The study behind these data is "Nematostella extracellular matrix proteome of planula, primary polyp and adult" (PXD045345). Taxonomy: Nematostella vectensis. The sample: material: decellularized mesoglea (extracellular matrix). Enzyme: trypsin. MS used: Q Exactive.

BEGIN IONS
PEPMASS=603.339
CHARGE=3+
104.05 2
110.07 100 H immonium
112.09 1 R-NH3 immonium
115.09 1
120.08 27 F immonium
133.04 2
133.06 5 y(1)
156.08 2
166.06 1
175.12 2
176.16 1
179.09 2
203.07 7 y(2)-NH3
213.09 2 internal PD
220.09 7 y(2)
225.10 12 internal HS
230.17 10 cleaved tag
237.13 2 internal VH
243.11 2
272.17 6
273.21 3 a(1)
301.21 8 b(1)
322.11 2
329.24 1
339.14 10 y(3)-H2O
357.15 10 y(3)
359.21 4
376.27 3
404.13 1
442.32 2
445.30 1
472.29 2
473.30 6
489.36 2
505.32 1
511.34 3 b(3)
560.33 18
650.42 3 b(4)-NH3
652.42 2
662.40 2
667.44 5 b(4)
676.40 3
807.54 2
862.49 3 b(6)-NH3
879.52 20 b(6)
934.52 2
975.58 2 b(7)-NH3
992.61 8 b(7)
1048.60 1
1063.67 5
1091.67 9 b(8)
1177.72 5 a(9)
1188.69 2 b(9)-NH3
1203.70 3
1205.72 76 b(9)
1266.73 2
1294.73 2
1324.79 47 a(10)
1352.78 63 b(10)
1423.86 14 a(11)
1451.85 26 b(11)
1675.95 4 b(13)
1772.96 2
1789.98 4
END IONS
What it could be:
1) [+229.1629]-APIRPDLVNFVHSN (99%)
Modified residues: a TMT 6/10/11-plex tag on the N-terminus | Calculated mass: 1806.9944 Da | Explained intensity: 84% | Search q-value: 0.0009 | Protein: Large ribosomal subunit protein uL4 C-terminal domain-containing protein (NEMVEDRAFT_v1g237610, A7SZ61) | Position in protein: 28-41 | Species: Nematostella vectensis | Cleavage: one end was not made by the enzyme